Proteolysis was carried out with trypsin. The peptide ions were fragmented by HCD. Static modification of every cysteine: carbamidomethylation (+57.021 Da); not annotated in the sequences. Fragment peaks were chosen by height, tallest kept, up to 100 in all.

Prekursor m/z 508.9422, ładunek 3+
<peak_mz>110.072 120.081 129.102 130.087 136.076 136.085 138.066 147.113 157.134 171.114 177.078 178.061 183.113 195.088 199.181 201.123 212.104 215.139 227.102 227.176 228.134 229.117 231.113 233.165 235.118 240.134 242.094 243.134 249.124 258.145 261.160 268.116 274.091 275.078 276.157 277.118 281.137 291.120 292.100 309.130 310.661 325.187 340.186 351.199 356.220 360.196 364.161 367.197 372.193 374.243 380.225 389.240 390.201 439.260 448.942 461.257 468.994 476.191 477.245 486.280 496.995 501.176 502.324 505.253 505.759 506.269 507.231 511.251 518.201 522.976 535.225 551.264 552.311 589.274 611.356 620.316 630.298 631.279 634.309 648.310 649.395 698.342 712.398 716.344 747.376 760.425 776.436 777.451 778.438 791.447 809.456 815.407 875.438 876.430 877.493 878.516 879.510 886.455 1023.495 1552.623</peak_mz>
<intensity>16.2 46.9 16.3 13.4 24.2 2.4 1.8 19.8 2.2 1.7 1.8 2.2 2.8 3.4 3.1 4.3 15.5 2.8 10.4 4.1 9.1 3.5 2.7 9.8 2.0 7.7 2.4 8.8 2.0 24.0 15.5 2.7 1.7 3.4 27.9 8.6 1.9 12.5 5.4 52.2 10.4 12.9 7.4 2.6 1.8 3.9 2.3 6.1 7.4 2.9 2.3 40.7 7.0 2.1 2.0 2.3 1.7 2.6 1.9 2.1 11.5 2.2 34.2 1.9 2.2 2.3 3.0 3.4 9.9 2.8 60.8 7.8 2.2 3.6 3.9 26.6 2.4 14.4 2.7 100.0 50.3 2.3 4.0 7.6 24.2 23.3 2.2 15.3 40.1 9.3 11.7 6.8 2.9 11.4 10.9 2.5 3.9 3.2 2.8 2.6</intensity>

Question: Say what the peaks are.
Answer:
- y1 +K, 147.11
- y2 +E, 276.16
- y3 +L, 389.24
- y4 +L, 502.32
- y5 +F, 649.40
- y6 +Q(+0.98), 778.44
- y7 +V, 877.49
- y7^2+, 439.26
- b3 +NGH, 309.13
- b5 +PE, 535.23
- b5^2+, 268.12
- b6 +I, 648.31
- b7 +V, 747.38
- b8 +Q(+0.98), 876.43
- b9 +F, 1023.50
- y1-H2O, 129.10
- y1-NH3, 130.09
- y2-H2O, 258.15
- y6-H2O, 760.43
- b3-H2O, 291.12
- b3-NH3, 292.10
- b5-NH3, 518.20
- b6-H2O, 630.30
- b6-NH3, 631.28
- a3, 281.14
- a5, 507.23
- a6, 620.32
- int(GH), 195.09
- int(LL-CO), 199.18
- int(VQ(+0.98)-CO), 201.12
- int(EI-CO), 215.14
- int(PE), 227.10
- int(LL), 227.18
- int(VQ(+0.98)), 229.12
- int(FL-CO), 233.17
- int(HP), 235.12
- int(EI), 243.13
- int(Q(+0.98)F-CO), 249.12
- int(FL), 261.16
- int(Q(+0.98)F), 277.12
- int(PEI), 340.19
- int(LLE), 356.22
- int(HPE), 364.16
- int(FLL), 374.24
- int(Q(+0.98)FL), 390.20
- int(HPEI), 477.25
- imm H, 110.07
- imm F, 120.08

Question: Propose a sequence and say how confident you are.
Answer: NGHPEIVQ(+0.98)FLLEK - high, 99%

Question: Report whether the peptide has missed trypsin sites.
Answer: Missed sites: 0.

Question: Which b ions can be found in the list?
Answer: b3, b5, b6, b7, b8 and b9.

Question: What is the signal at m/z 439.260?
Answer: m/z: 439.260 | Ion: y7^2+ | Description: the last 7 residues (VQFLLEK), charge 2+